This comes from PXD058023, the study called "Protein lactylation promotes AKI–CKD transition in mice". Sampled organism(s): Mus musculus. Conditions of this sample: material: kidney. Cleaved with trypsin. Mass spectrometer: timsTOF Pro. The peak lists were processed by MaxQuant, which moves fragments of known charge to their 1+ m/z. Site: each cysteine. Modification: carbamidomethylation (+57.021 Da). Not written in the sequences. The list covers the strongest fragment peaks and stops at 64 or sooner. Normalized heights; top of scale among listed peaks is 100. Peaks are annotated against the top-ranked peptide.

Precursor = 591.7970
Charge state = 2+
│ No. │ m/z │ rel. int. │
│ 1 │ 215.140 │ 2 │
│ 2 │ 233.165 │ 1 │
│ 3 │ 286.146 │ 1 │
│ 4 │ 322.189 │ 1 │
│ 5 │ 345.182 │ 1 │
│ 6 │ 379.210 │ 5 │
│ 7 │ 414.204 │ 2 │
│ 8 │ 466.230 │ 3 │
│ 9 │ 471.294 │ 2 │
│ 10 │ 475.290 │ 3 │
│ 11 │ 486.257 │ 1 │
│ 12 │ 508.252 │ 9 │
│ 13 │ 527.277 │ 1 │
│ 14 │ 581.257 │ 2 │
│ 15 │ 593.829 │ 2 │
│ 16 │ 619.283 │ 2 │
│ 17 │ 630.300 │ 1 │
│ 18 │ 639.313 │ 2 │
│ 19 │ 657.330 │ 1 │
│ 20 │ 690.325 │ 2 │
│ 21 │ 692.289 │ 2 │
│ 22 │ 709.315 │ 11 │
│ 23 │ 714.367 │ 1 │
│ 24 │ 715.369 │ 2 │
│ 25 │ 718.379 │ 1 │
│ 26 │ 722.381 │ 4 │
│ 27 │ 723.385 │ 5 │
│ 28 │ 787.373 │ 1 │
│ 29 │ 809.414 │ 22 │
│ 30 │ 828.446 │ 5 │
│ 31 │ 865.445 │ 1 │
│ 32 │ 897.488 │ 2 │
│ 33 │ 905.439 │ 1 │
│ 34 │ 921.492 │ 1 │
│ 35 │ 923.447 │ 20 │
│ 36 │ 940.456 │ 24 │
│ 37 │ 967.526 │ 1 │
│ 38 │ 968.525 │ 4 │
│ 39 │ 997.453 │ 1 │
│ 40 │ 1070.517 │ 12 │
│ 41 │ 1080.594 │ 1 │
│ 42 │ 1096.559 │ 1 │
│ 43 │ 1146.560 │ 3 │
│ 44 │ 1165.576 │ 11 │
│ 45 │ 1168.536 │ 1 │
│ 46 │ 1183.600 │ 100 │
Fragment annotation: a2 = 215.140, y2 = 322.189, y3 = 379.210, y4 = 508.252, y8²⁺ = 527.277, b5-H2O = 657.330, y5 = 722.381, y6 = 809.414, y7 = 940.456
Candidate: ELMSK(hib)EGFR (prob. 90%)
Modifications: hydroxyisobutyrylation on K5; Share of listed intensity explained: 24%; Backbone bonds with an ion: 7 of 8; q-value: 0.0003; Protein: Galactokinase (Galk1, Q9R0N0); Protein positions: 268-276; Measured neutral mass: 1181.579 Da; Residues the ladder does not order: F8-R9